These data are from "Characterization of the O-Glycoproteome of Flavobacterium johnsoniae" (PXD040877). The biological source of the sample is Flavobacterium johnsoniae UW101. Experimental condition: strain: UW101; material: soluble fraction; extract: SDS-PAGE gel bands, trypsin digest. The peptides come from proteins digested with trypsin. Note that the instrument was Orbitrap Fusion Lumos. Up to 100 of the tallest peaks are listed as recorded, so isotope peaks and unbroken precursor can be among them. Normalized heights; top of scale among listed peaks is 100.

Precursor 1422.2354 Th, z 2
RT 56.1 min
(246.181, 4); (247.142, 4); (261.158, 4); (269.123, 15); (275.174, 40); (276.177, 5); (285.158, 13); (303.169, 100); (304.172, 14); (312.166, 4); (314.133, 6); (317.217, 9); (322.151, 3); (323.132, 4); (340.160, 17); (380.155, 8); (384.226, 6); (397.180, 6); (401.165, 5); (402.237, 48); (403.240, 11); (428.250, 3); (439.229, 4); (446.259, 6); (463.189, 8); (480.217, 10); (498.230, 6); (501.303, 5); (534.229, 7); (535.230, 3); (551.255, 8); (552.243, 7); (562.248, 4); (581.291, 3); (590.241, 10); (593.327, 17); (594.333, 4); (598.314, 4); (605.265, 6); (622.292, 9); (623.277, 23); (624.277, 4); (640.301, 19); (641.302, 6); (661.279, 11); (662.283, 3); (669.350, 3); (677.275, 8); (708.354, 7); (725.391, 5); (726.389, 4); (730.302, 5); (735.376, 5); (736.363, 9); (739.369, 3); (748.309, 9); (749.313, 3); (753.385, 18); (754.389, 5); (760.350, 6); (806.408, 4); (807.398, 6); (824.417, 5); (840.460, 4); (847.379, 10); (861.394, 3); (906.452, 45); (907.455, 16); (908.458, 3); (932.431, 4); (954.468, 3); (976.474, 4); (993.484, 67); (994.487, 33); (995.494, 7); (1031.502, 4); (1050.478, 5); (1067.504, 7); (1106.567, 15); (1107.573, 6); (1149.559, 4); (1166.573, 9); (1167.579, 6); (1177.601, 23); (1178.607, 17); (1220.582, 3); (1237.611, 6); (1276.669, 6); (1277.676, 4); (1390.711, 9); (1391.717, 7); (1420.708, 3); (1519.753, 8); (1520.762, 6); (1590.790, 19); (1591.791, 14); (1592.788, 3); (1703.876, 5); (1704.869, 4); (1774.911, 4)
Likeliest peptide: [+42.0106]-LFVVPGNAGTAAIAENVAISPTDFEAVK (90%)
Molecular formula: C129H203N31O41
Calculated monoisotopic mass: 2842.4753 Da
Mass error: -6.7 ppm
Bonds covered: 19 of 27
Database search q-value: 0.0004
Protein match: Phosphoribosylamine--glycine ligase (purD, A5FL49)
Residues: 28-55
Species: Flavobacterium johnsoniae
Neutral mass: 2842.456 Da
Order not fixed by the main ion series: L1-F2, P5-A8, G9-A11, P21-T22, V27-K28
Assignments: y2 (246.181) | int. FV (247.142) | int. PGN (269.123) | a2 (275.174) | a2 M+1 (276.177) | b2-H2O (285.158) | b2 (303.169) | b2 M+1 (304.172) | int. PTD (314.133) | y3 (317.217) | int. PGNA (340.160) | b3-H2O (384.226) | int. PGNAG (397.180) | int. SPTD (401.165) | b3 (402.237) | b3 M+1 (403.240) | y4-H2O (428.250) | y4 (446.259) | int. PGNAGT (498.230) | b4 (501.303) | int. PTDFE (590.241) | y5 (593.327) | y5 M+1 (594.333) | int. PTDFEA (661.279) | int. PTDFEA M+1 (662.283) | y6 (708.354) | b8 (840.460) | y8 (906.452) | y8 M+1 (907.455) | y8 M+2 (908.458) | y9 (993.484) | y9 M+1 (994.487) | y9 M+2 (995.494) | y10 (1106.567) | y10 M+1 (1107.573) | y11 (1177.601) | y11 M+1 (1178.607) | y12 (1276.669) | y12 M+1 (1277.676) | y13 (1390.711) | y13 M+1 (1391.717) | y14 (1519.753) | y14 M+1 (1520.762) | y15 (1590.790) | y15 M+1 (1591.791) | y15 M+2 (1592.788) | y16 (1703.876) | y16 M+1 (1704.869) | y17 (1774.911)